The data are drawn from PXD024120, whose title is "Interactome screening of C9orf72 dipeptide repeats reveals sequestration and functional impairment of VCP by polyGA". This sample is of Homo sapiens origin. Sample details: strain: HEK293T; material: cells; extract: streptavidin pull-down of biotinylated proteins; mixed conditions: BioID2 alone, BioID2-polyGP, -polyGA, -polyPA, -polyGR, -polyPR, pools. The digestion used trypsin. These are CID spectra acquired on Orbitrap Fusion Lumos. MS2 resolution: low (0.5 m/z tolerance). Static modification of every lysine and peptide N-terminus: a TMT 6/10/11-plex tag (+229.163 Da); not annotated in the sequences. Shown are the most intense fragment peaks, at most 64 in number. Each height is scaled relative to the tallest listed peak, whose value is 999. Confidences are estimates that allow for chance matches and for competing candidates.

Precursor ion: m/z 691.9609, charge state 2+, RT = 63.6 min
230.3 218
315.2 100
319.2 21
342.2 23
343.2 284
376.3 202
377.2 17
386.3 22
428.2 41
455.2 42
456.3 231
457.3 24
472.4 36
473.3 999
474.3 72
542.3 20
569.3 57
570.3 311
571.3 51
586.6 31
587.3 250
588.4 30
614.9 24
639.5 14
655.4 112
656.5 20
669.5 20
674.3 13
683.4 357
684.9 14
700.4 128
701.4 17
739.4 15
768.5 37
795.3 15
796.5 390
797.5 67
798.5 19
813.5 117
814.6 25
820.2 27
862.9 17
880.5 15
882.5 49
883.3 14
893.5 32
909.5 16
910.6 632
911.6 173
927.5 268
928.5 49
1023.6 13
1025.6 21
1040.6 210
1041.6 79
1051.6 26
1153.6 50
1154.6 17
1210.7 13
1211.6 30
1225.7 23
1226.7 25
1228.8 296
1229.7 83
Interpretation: LINLLNPK 99%
Modifications: only the fixed ones
Monoisotopic mass: 1381.9063 Da
Error: +0.7 ppm
Matched intensity: 77%
Bonds covered: 7 of 7
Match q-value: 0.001
Protein: Phospholipase A-2-activating protein (PLAA, Q9Y263)
Taxon: Homo sapiens
Precursor neutral mass: 1381.907 Da
Labelled peaks: 315.2 = a1, 343.2 = b1, 376.3 = y1, 377.2 = y1 isotope, 428.2 = a2, 455.2 = y2-H2O, 456.3 = b2, 457.3 = b2 isotope, 473.3 = y2, 474.3 = y2 isotope, 542.3 = a3, 569.3 = y3-H2O, 570.3 = b3, 571.3 = b3 isotope, 587.3 = y3, 588.4 = y3 isotope, 655.4 = a4, 700.4 = y4, 701.4 = y4 isotope, 768.5 = a5, 796.5 = b5, 797.5 = b5 isotope, 813.5 = y5, 814.6 = y5 isotope, 882.5 = a6, 893.5 = b6-NH3, 910.6 = b6, 911.6 = b6 isotope, 927.5 = y6, 928.5 = y6 isotope, 1040.6 = y7, 1041.6 = y7 isotope